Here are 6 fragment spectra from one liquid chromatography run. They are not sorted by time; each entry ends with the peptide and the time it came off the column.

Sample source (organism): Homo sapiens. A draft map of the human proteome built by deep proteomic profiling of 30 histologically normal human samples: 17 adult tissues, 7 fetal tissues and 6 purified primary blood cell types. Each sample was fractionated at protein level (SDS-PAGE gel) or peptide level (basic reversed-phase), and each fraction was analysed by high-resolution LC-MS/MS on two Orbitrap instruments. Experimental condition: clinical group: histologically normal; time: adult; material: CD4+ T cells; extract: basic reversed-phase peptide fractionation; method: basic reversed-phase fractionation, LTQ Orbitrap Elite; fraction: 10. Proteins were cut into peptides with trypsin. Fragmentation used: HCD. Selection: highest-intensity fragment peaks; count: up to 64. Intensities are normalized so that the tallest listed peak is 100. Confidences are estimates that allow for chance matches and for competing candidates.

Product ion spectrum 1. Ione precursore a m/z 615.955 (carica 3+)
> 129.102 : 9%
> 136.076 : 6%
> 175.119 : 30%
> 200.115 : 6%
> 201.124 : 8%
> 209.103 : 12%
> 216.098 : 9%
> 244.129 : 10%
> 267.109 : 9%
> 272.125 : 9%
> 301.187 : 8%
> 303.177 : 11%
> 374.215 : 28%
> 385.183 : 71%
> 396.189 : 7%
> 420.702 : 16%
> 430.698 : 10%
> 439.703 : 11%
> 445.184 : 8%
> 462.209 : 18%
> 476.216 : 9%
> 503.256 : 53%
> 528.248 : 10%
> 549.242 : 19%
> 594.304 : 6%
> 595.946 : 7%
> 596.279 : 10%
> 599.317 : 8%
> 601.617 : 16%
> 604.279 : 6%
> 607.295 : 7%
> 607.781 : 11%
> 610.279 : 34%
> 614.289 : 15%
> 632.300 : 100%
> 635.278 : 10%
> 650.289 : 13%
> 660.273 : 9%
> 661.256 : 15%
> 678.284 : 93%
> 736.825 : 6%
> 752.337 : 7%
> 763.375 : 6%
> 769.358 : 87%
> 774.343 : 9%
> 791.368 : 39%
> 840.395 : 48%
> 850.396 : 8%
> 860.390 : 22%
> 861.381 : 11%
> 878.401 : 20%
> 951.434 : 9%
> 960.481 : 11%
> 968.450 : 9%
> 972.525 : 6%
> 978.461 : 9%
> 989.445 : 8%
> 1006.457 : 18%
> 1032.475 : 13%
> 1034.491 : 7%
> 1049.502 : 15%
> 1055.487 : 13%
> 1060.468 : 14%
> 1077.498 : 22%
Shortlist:
1. (+43.01)-RFDSELSQAHEEAQR - 0.99
Annotated peaks:
y5	632.30
b5	678.28
y6	769.36
y6++	385.18
y4	503.26
y7	840.40
b6	791.37
prec-NH3+++	610.28
y1	175.12
y3	374.22
b7-H2O	860.39
b9	1077.50
b7	878.40
b4	549.24
b8	1006.46
b3	462.21
y7++	420.70
y5-H2O	614.29
a9	1049.50
b5-NH3	661.26
b9-NH3	1060.47
a5	650.29
y9	1055.49
internal-AH	209.10
b7++	439.70
b7-NH3	861.38
b10++	607.78
y2	303.18
b7-H2O++	430.70
y9++	528.25
internal-SQ	216.10
internal-HE	267.11
y8	968.45
y8-NH3++	476.22
a8	978.46
b5-H2O	660.27
b6-NH3	774.34
y8-NH3	951.43
b3-NH3	445.18
internal-LS	201.12
y6-NH3	752.34
b6++	396.19
b12++	736.83
a6	763.38
b1	200.12
RT (min): 38.1

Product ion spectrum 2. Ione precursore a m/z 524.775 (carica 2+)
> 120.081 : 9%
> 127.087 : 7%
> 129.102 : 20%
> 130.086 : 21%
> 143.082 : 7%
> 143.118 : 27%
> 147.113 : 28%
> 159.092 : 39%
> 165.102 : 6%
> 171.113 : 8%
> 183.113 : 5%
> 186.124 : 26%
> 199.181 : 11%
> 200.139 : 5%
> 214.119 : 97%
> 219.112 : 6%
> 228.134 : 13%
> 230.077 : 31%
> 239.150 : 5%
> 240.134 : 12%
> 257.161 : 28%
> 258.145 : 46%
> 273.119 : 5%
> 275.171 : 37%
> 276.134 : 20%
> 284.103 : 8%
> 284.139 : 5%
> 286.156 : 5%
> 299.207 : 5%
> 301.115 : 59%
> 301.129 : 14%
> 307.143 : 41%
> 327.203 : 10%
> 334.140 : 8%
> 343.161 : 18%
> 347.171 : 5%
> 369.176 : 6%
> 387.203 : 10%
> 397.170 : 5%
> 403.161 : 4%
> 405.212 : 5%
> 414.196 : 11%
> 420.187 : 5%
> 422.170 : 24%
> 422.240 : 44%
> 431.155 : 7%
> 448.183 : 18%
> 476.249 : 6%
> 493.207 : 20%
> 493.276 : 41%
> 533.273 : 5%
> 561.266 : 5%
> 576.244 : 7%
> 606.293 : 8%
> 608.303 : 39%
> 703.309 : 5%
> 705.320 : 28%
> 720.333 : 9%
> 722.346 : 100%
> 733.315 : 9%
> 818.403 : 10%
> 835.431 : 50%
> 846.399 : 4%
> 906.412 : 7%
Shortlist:
1. (+43.01)-GLLNDAFQK - 0.99
Annotated peaks:
y6	722.35
b2	214.12
internal-NDA	301.12
y7	835.43
y2-NH3	258.15
y3	422.24
y4	493.28
y5	608.30
y2	275.17
internal-ND	230.08
y1	147.11
y2-H2O	257.16
y6-NH3	705.32
a2	186.12
y1-NH3	130.09
y1-H2O	129.10
internal-FQ	276.13
internal-NDAF	448.18
internal-LND	343.16
internal-LN	228.13
internal-LNDA	414.20
y7-NH3	818.40
b3	327.20
imm F	120.08
internal-DAF	334.14
y4-NH3	476.25
internal-AF	219.11
internal-LN-CO	200.14
internal-AFQ	347.17
a3	299.21
y3-NH3	405.21
RT (min): 60.0

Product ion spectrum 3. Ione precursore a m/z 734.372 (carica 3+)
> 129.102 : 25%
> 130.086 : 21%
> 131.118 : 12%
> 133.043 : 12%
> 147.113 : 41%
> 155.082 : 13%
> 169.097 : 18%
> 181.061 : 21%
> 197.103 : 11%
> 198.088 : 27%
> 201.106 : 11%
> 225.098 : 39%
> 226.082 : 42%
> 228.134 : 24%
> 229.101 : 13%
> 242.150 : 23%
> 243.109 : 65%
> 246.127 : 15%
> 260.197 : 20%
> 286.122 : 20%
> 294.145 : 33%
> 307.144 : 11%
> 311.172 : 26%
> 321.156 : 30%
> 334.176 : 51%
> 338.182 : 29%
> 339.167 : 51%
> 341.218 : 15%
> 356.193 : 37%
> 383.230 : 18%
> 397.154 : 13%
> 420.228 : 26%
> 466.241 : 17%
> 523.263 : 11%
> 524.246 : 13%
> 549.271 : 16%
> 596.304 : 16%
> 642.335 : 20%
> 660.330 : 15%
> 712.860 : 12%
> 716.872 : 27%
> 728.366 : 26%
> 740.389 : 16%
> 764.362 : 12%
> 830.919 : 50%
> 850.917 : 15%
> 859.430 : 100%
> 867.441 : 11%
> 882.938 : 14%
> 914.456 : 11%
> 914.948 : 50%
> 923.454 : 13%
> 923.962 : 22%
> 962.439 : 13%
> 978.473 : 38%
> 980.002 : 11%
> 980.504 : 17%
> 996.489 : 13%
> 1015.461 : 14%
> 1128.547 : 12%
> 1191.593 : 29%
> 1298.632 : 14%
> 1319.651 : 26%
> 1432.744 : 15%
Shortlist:
1. QNLQGPMLQGRPGFQEC(+57.02)IK - 0.99
Annotated peaks:
y15++	859.43
b2	243.11
y5++	339.17
y14++	830.92
y16-NH3++	914.95
b2-NH3	226.08
y1	147.11
b2-H2O	225.10
y8	978.47
b3	356.19
b3-H2O	338.18
y10	1191.59
y12++	716.87
y3	420.23
prec-H2O+++	728.37
y11	1319.65
y1-H2O	129.10
internal-NL	228.13
internal-LQ	242.15
y16++ 13C	923.96
y1-NH3	130.09
y2	260.20
internal-GPM	286.12
y17++ 13C	980.50
b4-H2O	466.24
y4	549.27
y10++	596.30
y12	1432.74
y15-NH3++	850.92
y11++	660.33
internal-GP	155.08
b5-NH3	524.25
internal-PM	229.10
y16++	923.45
imm C(cam)	133.04
b5-H2O	523.26
y17++	980.00
y16-H2O++	914.46
internal-PM-CO	201.11
RT (min): 46.5

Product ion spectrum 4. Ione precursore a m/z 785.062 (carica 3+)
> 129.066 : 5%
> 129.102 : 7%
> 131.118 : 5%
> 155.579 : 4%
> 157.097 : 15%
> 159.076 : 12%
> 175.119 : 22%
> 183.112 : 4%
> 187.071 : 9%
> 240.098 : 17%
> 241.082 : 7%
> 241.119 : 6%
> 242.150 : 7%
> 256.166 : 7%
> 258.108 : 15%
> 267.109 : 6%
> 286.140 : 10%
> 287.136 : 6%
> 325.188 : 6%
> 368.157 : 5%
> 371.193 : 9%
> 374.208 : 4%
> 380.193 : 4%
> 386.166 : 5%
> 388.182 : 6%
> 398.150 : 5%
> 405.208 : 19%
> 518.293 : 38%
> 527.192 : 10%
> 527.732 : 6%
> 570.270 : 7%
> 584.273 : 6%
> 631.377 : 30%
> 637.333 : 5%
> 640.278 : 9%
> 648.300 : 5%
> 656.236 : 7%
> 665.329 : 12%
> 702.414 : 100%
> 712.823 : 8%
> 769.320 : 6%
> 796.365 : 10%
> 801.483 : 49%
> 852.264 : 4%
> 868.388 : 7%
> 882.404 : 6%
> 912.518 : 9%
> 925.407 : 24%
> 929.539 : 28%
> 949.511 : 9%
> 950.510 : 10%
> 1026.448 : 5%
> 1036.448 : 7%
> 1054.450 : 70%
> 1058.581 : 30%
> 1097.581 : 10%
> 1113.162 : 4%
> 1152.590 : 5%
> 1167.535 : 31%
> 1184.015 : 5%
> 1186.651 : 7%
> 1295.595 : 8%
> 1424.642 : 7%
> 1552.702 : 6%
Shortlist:
1. N(+0.98)AVLEHMEELQEQVALLTER - 0.99
Annotated peaks:
y6	702.41
b9	1054.45
y7	801.48
y4	518.29
b10	1167.54
y5	631.38
y9	1058.58
y8	929.54
b8	925.41
y1	175.12
y3	405.21
internal-QE-H2O	240.10
internal-QE	258.11
b6	665.33
a2	159.08
b7	796.37
b3	286.14
internal-EHME	527.19
y8-NH3	912.52
internal-ELQ	371.19
b2	187.07
b12++	712.82
b11	1295.60
b12	1424.64
y10	1186.65
b9-H2O	1036.45
internal-LQ	242.15
y3-NH3	388.18
b10++	584.27
b9++	527.73
y2-NH3	287.14
b13	1552.70
internal-EH	267.11
b11++	648.30
internal-QEQ-H2O	368.16
internal-QEQ	386.17
internal-EHM	398.15
a6	637.33
internal-LEH	380.19
RT (min): 75.9

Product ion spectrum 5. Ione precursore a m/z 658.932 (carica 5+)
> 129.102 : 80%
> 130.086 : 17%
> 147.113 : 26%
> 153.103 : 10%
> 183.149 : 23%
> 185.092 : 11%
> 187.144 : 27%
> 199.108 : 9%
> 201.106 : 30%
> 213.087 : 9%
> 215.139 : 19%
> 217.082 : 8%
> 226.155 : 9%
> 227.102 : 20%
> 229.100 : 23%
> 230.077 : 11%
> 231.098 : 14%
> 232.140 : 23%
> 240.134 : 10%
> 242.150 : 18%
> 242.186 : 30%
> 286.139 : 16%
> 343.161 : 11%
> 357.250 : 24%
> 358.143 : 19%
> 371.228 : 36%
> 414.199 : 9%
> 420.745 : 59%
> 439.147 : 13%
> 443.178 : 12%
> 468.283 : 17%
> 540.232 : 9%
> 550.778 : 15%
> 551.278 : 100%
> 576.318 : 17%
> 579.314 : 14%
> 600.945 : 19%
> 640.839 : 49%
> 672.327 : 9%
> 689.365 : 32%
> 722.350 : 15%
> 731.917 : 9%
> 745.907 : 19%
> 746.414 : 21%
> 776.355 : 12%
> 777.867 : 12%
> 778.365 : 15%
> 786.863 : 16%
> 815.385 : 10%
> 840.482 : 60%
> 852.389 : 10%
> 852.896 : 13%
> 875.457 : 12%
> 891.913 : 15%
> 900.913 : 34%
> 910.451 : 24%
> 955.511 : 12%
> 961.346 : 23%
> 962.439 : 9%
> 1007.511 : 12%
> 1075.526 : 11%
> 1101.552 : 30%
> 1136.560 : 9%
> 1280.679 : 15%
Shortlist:
1. IKEPIKEPSEEPLPMETEEEDPKEEPIK - 0.99
Annotated peaks:
y1-H2O	129.10
y7	840.48
y7++	420.75
b11++	640.84
b3	371.23
y15++	900.91
b12++	689.37
internal-PM-CO	201.11
b2	242.19
y1	147.11
y3	357.25
internal-PM	229.10
b13++ 13C	746.41
internal-EP	227.10
y15+++	600.95
internal-PME	358.14
b13++	745.91
b4	468.28
b10++	576.32
y1-NH3	130.09
y13++	786.86
y12++	722.35
b11	1280.68
y15-H2O++	891.91
y13-H2O++ 13C	778.37
internal-ET	231.10
y14++ 13C	852.90
y13-H2O++	777.87
internal-EPSE	443.18
y8	955.51
internal-PS	185.09
y14++	852.39
internal-PSEEP	540.23
internal-EP-CO	199.11
internal-PK	226.16
internal-DP	213.09
internal-SE	217.08
RT (min): 41.9

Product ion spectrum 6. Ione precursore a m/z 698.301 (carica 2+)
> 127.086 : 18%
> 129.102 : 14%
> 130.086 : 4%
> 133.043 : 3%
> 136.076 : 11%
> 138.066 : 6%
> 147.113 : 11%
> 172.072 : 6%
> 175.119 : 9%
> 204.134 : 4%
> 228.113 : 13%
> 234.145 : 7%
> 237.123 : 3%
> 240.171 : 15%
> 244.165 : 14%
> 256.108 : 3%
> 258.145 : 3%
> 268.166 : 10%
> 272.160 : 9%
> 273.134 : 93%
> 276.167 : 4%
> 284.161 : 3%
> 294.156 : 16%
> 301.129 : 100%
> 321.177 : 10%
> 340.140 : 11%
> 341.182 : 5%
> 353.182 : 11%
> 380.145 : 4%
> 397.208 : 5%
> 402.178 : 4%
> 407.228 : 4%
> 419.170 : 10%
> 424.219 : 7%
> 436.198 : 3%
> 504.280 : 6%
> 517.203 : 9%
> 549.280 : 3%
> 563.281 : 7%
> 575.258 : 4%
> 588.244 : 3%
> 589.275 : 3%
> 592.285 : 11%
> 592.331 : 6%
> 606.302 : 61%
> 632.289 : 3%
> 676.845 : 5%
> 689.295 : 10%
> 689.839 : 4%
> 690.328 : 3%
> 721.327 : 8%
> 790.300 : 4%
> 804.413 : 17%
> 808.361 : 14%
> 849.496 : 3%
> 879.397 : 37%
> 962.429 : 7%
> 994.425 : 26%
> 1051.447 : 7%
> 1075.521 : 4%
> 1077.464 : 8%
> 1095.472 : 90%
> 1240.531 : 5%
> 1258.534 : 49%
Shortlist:
1. HYTN(+0.98)ASDGLC(+57.02)TR - 0.99
Annotated peaks:
b2	301.13
a2	273.13
y10	1095.47
y5	606.30
y11	1258.53
y8	879.40
y9	994.43
y7	808.36
imm Y	136.08
y3-NH3	419.17
prec-H2O++	689.30
y1	175.12
b4	517.20
y6	721.33
y10-H2O	1077.46
y11-H2O	1240.53
b3	402.18
y2	276.17
b7	790.30
internal-YTN(+0.98)	380.15
y4	549.28
y3	436.20
b5	588.24
y5-NH3	589.28
imm C(cam)	133.04
RT (min): 19.0